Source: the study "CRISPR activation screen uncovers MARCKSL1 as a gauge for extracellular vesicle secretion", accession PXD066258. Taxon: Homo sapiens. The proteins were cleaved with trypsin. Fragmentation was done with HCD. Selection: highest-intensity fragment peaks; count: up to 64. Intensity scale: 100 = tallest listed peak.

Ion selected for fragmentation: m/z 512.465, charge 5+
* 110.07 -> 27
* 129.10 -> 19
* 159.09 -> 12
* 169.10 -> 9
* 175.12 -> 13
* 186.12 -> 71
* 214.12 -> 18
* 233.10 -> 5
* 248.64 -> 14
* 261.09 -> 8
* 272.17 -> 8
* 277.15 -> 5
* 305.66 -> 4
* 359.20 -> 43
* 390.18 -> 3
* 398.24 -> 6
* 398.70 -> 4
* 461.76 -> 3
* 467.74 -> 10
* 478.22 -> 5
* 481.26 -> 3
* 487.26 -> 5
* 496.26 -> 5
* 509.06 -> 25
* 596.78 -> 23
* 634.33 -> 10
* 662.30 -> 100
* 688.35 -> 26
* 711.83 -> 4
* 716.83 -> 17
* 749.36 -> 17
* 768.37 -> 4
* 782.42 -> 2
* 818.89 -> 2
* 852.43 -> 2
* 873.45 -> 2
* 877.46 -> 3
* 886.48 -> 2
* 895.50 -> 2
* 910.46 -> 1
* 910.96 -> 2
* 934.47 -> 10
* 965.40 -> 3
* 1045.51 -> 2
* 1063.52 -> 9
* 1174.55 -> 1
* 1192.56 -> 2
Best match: SRPSRGPALTPIRDEEWGGHSPR
ID confidence: good, 90%
Modified residues: none | Explained intensity: 35% | Backbone bonds with an ion: 10 of 22 | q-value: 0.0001 | From protein: Lipolysis-stimulated lipoprotein receptor (LSR, Q86X29) | Protein's organism: Homo sapiens | Order taken from the database: S1-P7, A8-L9, P11-E16
Peak identities:
110.07 imm. H
159.09 imm. W
175.12 y1
248.64 y4 2+
272.17 y2
277.15 y5 2+
305.66 y6 2+
359.20 y3
390.18 y7-NH3 2+
398.70 y7 2+
461.76 b9 2+
496.26 y4
509.06 parent-NH3 5+
688.35 b19 3+
768.37 y13 2+
818.89 y14 2+
873.45 b16-NH3 2+
910.96 y16 2+